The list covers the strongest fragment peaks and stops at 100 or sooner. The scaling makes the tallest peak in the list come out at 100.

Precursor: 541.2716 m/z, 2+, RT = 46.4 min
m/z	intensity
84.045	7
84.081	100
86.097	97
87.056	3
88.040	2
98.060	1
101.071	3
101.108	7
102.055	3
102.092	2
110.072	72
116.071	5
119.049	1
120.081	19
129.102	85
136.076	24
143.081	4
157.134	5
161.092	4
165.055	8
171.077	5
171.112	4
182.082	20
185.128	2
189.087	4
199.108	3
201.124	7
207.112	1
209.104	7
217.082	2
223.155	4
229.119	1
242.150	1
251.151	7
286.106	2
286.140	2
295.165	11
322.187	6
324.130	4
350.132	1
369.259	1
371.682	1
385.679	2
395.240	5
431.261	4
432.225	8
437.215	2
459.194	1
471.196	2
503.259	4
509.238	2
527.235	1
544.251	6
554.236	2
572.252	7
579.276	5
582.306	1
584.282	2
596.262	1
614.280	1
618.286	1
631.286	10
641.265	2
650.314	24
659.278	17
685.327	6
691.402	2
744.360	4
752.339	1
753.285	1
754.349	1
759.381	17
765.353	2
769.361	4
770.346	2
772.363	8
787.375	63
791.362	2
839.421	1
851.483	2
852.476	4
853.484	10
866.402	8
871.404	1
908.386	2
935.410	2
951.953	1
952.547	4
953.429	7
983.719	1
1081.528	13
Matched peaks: {"Imm-K-NH3": 84.081, "Imm-L/I": 86.097, "Imm-D": 88.040, "a1": 101.108, "Imm-H": 110.072, "Imm-F": 120.081, "Imm-Y": 136.076, "internal ST-CO": 161.092, "internal ST-H2O": 171.077, "y1": 182.082, "internal ST": 189.087, "b2-NH3": 199.108, "internal AH": 209.104, "internal HI-CO": 223.155, "internal HI": 251.151, "y2": 295.165, "internal AHI": 322.187, "internal DAH": 324.130, "b7-NH3++": 385.679, "y3": 432.225, "internal DAHI": 437.215, "internal FDAH": 471.196, "y4": 503.259, "b5": 579.276, "y5": 618.286, "b6": 650.314, "a7": 759.381, "y6": 765.353, "b7-H2O": 769.361, "b7-NH3": 770.346, "b7": 787.375, "y7": 866.402, "y8-H2O": 935.410, "y8": 953.429, "p": 1081.528}
Assignment: KSTFDAHIY
Confidence: high, 99%
Chemical formula: C50H72N12O15
Monoisotopic mass: 1080.5240 Da
Error: +4.3 ppm
Bonds covered: 8 of 8
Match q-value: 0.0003
Source protein: Protein kinase C delta type (PRKCD, Q05655)
Species: Homo sapiens
Precursor neutral mass: 1080.529 Da
Stretches of unproven order: none

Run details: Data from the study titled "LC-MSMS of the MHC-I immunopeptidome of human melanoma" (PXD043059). This one is from Homo sapiens. Tissue or cell lysis in CHAPS buffer, MHC I immunoprecipitation with W6/32 antibody beads, acid elution, C18 stage-tip peptide isolation; nanoLC-MS/MS on Orbitrap (Q Exactive HF / HF-X), positive mode, data-dependent acquisition. Sample conditions: extract: MHC class I immunoprecipitated peptides. No protease was used to prepare these peptides.